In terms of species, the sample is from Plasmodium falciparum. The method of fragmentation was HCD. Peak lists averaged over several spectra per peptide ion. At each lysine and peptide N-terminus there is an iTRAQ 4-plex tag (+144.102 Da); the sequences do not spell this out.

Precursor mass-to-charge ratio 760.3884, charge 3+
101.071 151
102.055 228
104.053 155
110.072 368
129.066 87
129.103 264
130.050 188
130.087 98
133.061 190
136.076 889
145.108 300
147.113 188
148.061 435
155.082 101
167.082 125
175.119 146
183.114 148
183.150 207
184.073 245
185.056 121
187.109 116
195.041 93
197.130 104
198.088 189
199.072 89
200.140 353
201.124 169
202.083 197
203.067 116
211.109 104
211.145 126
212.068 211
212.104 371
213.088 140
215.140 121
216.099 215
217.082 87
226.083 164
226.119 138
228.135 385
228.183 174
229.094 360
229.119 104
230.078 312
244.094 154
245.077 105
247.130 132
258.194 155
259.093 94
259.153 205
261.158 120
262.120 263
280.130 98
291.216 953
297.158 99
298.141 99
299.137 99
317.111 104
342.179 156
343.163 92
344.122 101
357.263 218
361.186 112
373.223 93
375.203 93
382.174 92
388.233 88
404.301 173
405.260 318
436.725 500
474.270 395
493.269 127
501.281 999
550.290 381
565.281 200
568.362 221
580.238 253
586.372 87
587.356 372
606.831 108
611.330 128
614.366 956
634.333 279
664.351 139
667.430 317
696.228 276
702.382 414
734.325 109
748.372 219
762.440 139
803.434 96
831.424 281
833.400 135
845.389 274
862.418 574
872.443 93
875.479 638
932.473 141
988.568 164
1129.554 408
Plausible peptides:
1. NIEIFNLSDNINNDNNK (99%)
PTMs: only the fixed ones | Calculated monoisotopic mass: 2278.1433 Da | Matched intensity: 31% | Bond coverage: 10 of 16 | Stretches of unproven order: I2-E3, F5-N6, S8-I11, D14-N15
Marked peaks: y1 +K = 291.22, y2 +N = 405.26, y4 +DN = 634.33, y5 +N = 748.37, y6 +N = 862.42, y13++ = 833.40, b1 +N = 259.15, b3 +IE = 501.28, b4 +I = 614.37, b6 +FN = 875.48, b7 +L = 988.57, y2-NH3 = 388.23, y6-NH3 = 845.39, a4 = 586.37, internal SDN = 317.11, internal NIN = 342.18, internal DNI = 343.16, internal NND = 344.12, internal IFN = 375.20, imm(E) = 102.06, tag ion = 145.11